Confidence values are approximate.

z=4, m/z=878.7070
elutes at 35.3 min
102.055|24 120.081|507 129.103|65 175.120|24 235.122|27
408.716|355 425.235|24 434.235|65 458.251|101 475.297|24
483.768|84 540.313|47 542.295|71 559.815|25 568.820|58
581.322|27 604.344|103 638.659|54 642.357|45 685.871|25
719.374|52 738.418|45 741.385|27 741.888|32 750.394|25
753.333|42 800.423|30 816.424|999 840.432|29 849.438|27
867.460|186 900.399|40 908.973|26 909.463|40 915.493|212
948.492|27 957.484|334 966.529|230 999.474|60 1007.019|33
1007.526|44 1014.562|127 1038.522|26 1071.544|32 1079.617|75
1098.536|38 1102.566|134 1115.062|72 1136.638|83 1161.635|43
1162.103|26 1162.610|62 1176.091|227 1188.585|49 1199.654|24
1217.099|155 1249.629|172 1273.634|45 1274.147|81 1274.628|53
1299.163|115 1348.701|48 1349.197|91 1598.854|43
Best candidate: KAGPSTPVEVLGFSEVPHAGDQFFVVPDEKTAR
Certainty: high, 99%
Calculated mass: 3510.7783 Da
Explained intensity: 90%
From protein: Translation initiation factor IF-2 (infB, A0A1M6B4N7)
Order not fixed by the main ion series: K1-T6, P7-V8, P17-H18, A19-D21, K30-A32
Fragment matches: 175.120: y1, 475.297: y4, 604.344: y5, 719.374: y6, 816.424: y7, 408.716: y7^2, 915.493: y8, 458.251: y8^2, 1014.562: y9, 1161.635: y10, 581.322: y10^2, 840.432: y15^2, 957.484: y17^2, 638.659: y17^3, 1007.019: y18^2, 1071.544: y19^2, 1115.062: y20^2, 1188.585: y21^2, 1217.099: y22^2, 1273.634: y23^2, 849.438: y23^3, 542.295: b6, 738.418: b8, 867.460: b9, 434.235: b9^2, 966.529: b10, 483.768: b10^2, 1079.617: b11, 540.313: b11^2, 1136.638: b12, 568.820: b12^2, 642.357: b13^2, 685.871: b14^2, 750.394: b15^2, 1598.854: b16, 1038.522: b21^2, 1102.566: b22^2, 1176.091: b23^2, 1249.629: b24^2, 1299.163: b25^2, 1348.701: b26^2, 425.235: b9-H2O^2, 559.815: b12-H2O^2, 741.385: b15-H2O^2, 741.888: b15-NH3^2, 235.122: PH internal, 102.055: E immonium, 120.081: F immonium, 1007.526: y18^2 isotope, 1349.197: b26^2 isotope

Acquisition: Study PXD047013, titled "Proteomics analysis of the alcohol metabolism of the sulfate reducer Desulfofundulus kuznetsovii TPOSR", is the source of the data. This one is from Desulfofundulus sp. TPOSR. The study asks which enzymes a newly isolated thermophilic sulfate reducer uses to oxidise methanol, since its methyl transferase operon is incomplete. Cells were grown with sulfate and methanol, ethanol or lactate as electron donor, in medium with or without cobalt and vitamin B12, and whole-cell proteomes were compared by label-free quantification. Recorded for this sample: strain: TPOSR (DSM 110707); genome: GCF_011393055.1; material: cells; treatment: lactate (20 mM) as electron donor; time: mid-exponential phase. The proteins underwent trypsin digestion. MS instrument: Orbitrap Exploris 480 | fragmentation: HCD.